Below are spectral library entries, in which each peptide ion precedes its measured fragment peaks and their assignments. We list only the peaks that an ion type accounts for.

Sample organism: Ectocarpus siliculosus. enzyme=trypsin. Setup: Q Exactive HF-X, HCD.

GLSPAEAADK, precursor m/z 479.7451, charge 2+
peak 70.066 / 46 (Imm-P)
peak 84.045 / 7 (Imm-E-H2O)
peak 84.081 / 76 (Imm-K-NH3)
peak 86.097 / 73 (Imm-L/I)
peak 101.108 / 7 (Imm-K)
peak 102.056 / 11 (Imm-E)
peak 129.102 / 100 (y1-H2O)
peak 130.087 / 20 (y1-NH3)
peak 143.118 / 56 (a2)
peak 147.113 / 41 (y1)
peak 171.113 / 48 (b2)
peak 258.145 / 15 (b3)
peak 351.176 / 47 (y7++)
peak 385.688 / 11 (y8-H2O++)
peak 394.692 / 13 (y8++)
peak 404.216 / 6 (y4)
peak 533.256 / 8 (y5)
peak 604.292 / 16 (y6)
peak 701.347 / 28 (y7)
peak 788.378 / 12 (y8)
Assignment confidence: 98%